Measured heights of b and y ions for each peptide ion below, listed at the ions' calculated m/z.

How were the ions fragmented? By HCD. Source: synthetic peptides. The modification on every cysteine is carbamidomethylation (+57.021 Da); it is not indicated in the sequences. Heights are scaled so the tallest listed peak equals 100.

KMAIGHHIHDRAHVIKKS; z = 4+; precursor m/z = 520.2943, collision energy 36
1) 106.050 <44> = y1
2) 234.145 <39> = y2
3) 362.240 <9> = y3
4) 388.205 <13> = b7 2+
5) 397.563 <6> = y10 3+
6) 435.258 <5> = y11 3+
7) 469.798 <7> = y8 2+
8) 480.944 <34> = y12 3+
9) 501.285 <8> = b5
10) 502.262 <12> = b13 3+
11) 527.312 <14> = y9 2+
12) 535.284 <7> = b14 3+
13) 545.638 <20> = y14 3+
14) 583.332 <23> = y15 3+
15) 595.841 <46> = y10 2+
16) 607.011 <100> = y16 3+
17) 615.677 <59> = b16 3+
18) 638.344 <25> = b6
19) 650.692 <81> = y17 3+
20) 652.383 <25> = y11 2+
21) 720.913 <12> = y12 2+
22) 775.403 <8> = b7
23) 789.442 <10> = y13 2+
24) 817.953 <15> = y14 2+
25) 858.965 <28> = b15 2+

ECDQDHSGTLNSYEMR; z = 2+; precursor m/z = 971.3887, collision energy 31
1) 175.119 <16> = y1
2) 290.081 <7> = b2
3) 306.159 <32> = y2
4) 405.107 <4> = b3
5) 435.202 <10> = y3
6) 598.265 <9> = y4
7) 647.796 <29> = y11 2+
8) 648.193 <4> = b5
9) 685.297 <18> = y5
10) 705.309 <7> = y12 2+
11) 769.339 <10> = y13 2+
12) 785.252 <20> = b6
13) 799.340 <24> = y6
14) 826.852 <19> = y14 2+
15) 872.284 <10> = b7
16) 906.867 <16> = y15 2+
17) 912.424 <20> = y7
18) 929.305 <5> = b8
19) 1013.472 <15> = y8
20) 1070.494 <66> = y9
21) 1157.526 <100> = y10
22) 1257.480 <5> = b11
23) 1294.584 <42> = y11
24) 1409.611 <19> = y12
25) 1537.670 <5> = y13
26) 1652.697 <4> = y14

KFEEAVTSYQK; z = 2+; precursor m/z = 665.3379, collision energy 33
1) 147.113 <77> = y1
2) 275.171 <40> = y2
3) 276.171 <29> = b2
4) 405.213 <21> = b3
5) 438.235 <38> = y3
6) 525.267 <43> = y4
7) 605.293 <20> = b5
8) 626.314 <68> = y5
9) 704.361 <36> = b6
10) 725.383 <32> = y6
11) 796.420 <53> = y7
12) 805.409 <20> = b7
13) 892.441 <24> = b8
14) 925.463 <46> = y8
15) 1054.505 <100> = y9
16) 1055.504 <54> = b9
17) 1183.563 <18> = b10
18) 1201.573 <85> = y10

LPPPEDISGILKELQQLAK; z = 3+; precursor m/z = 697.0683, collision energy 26
1) 147.113 <1> = y1
2) 211.144 <14> = b2
3) 218.150 <1> = y2
4) 308.197 <1> = b3
5) 459.293 <1> = y4
6) 479.290 <1> = y8 2+
7) 535.832 <1> = y9 2+
8) 587.351 <1> = y5
9) 649.319 <1> = b6
10) 695.385 <1> = b13 2+
11) 700.435 <1> = y6
12) 720.943 <1> = y13 2+
13) 778.456 <1> = y14 2+
14) 815.956 <1> = b15 2+
15) 829.478 <2> = y7
16) 842.978 <1> = y15 2+
17) 879.985 <1> = b16 2+
18) 891.504 <12> = y16 2+
19) 906.457 <1> = b9
20) 936.527 <1> = b17 2+
21) 940.030 <100> = y17 2+
22) 957.573 <1> = y8
23) 972.046 <1> = b18 2+
24) 988.557 <3> = y18 2+
25) 1019.541 <1> = b10
26) 1070.657 <1> = y9
27) 1132.625 <1> = b11

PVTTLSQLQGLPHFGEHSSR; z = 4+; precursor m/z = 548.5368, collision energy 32
1) 175.119 <2> = y1
2) 197.128 <17> = b2
3) 243.625 <1> = y4 2+
4) 262.151 <2> = y2
5) 298.176 <16> = b3
6) 319.483 <1> = y8 3+
7) 336.657 <1> = y6 2+
8) 349.183 <5> = y3
9) 351.834 <7> = y9 3+
10) 399.224 <20> = b4
11) 408.535 <1> = y11 3+
12) 410.191 <6> = y7 2+
13) 451.222 <2> = y12 3+
14) 478.720 <21> = y8 2+
15) 486.242 <8> = y4
16) 488.916 <2> = y13 3+
17) 512.308 <16> = b5
18) 527.247 <100> = y9 2+
19) 583.789 <4> = y10 2+
20) 599.340 <8> = b6
21) 612.299 <49> = y11 2+
22) 615.284 <2> = y5
23) 672.306 <20> = y6
24) 676.329 <17> = y12 2+
25) 727.398 <13> = b7
26) 732.871 <17> = y13 2+
27) 796.900 <1> = y14 2+
28) 819.374 <24> = y7
29) 840.416 <5> = y15 2+
30) 896.958 <2> = y16 2+
31) 947.482 <1> = y17 2+
32) 956.433 <5> = y8
33) 1025.563 <1> = b10
34) 1053.486 <19> = y9
35) 1223.592 <2> = y11
36) 1351.650 <1> = y12

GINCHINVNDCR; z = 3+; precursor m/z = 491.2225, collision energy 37
1) 171.113 <12> = b2
2) 175.119 <10> = y1
3) 285.156 <1> = b3
4) 335.150 <100> = y2
5) 348.168 <1> = b6 2+
6) 389.169 <1> = y6 2+
7) 445.186 <1> = b4
8) 450.177 <9> = y3
9) 514.241 <12> = y8 2+
10) 564.219 <26> = y4
11) 582.245 <3> = b5
12) 594.256 <3> = y9 2+
13) 651.277 <4> = y10 2+
14) 663.288 <15> = y5
15) 695.329 <3> = b6
16) 777.331 <55> = y6
17) 809.372 <3> = b7
18) 890.415 <34> = y7
19) 1027.474 <13> = y8